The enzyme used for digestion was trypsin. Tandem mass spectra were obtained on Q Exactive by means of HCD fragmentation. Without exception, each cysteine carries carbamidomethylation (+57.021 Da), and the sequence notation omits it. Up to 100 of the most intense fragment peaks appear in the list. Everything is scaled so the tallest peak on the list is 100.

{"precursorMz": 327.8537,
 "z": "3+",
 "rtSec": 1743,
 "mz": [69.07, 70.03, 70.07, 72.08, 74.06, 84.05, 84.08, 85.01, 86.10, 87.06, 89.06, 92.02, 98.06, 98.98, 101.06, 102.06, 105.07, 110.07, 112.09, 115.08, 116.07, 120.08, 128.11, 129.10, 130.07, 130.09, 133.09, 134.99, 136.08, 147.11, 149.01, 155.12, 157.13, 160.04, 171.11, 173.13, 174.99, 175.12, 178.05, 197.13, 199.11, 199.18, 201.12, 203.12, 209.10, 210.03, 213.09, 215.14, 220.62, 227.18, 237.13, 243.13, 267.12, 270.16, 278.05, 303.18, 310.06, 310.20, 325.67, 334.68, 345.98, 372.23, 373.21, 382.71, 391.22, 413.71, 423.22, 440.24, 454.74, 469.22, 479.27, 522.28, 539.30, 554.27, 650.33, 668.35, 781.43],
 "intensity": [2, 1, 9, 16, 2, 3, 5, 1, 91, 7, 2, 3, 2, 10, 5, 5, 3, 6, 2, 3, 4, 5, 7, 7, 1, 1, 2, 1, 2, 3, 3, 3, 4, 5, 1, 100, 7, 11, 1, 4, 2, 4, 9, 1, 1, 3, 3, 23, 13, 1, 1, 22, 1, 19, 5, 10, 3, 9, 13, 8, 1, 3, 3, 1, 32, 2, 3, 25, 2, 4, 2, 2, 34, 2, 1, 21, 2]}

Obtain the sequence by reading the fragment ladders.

The uncharged mass of the precursor at m/z 327.8537 (3+) is 980.539 Da.

The y ions, taken from the C-terminus, build up from water plus a proton (19.018):
y1 175.12: +156.10 = R
y2 303.18: +128.06 = Q
y3 440.24: +137.06 = H
y4 539.30: +99.06 = V
y5 668.35: +129.05 = E
y6 781.43: +113.08 = L/I
From the last y ion up to MH+: 200.12 = a gap that fits L/I + S, or T + V (order open)

The steps fix <200.12>LEVHQR, where a mass stands for residues that they leave open. Mass does not tell L from I, so L stands for either.

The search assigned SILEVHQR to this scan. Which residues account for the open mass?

The gap of 200.12 is SI, calculated 200.116.
Calculated mass 980.540 Da; observed 980.539 Da.

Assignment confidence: 0.99
Peak annotations: 175.12: y1, 303.18: y2, 440.24: y3, 220.62: y3++, 539.30: y4, 270.16: y4++, 668.35: y5, 334.68: y5++, 781.43: y6, 391.22: y6++, 201.12: b2, 522.28: y4-NH3, 650.33: y5-H2O, 325.67: y5-H2O++, 382.71: y6-NH3++, 173.13: a2, 199.18: int. IL-CO, 215.14: int. LE-CO, 227.18: int. IL, 237.13: int. VH, 243.13: int. LE, 72.08: imm. V, 84.05: imm. E-H2O, 86.10: imm. L/I, 102.06: imm. E, 110.07: imm. H, 112.09: imm. R-NH3